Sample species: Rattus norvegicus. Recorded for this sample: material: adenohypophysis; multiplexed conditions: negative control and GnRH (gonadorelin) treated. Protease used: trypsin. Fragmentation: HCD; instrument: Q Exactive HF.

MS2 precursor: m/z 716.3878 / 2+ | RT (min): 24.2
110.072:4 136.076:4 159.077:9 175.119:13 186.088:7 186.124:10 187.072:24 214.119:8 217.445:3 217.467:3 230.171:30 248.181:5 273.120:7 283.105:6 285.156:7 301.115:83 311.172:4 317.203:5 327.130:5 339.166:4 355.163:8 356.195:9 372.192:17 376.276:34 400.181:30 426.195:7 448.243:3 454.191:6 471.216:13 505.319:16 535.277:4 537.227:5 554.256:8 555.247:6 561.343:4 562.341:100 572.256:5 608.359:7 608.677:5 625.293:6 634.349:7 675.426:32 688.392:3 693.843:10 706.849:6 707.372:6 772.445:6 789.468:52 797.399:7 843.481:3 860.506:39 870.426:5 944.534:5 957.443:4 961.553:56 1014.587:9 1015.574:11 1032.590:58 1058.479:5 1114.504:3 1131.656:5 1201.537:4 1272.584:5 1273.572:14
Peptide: DANVATANLGEK(tmt) [0.99]
Calculated mass: 1430.7568 Da
Share of listed intensity explained: 77%
Backbone bonds with an ion: 10 of 11
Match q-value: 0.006
Peak identities: 159.077 = a2; 186.088 = AN internal; 186.124 = NV-CO internal; 187.072 = b2; 214.119 = NV internal; 230.171 = tag ion; 273.120 = a3; 283.105 = b3-H2O; 285.156 = ANV internal; 301.115 = b3; 356.195 = ANVA internal; 376.276 = y1; 400.181 = b4; 454.191 = b5-NH3; 471.216 = b5; 505.319 = y2; 554.256 = b6-H2O; 555.247 = b6-NH3; 562.341 = y3; 625.293 = b7-H2O; 675.426 = y4; 772.445 = y5-NH3; 789.468 = y5; 843.481 = y6-NH3; 860.506 = y6; 870.426 = b9; 944.534 = y7-NH3; 961.553 = y7; 1014.587 = y8-H2O; 1032.590 = y8; 1131.656 = y9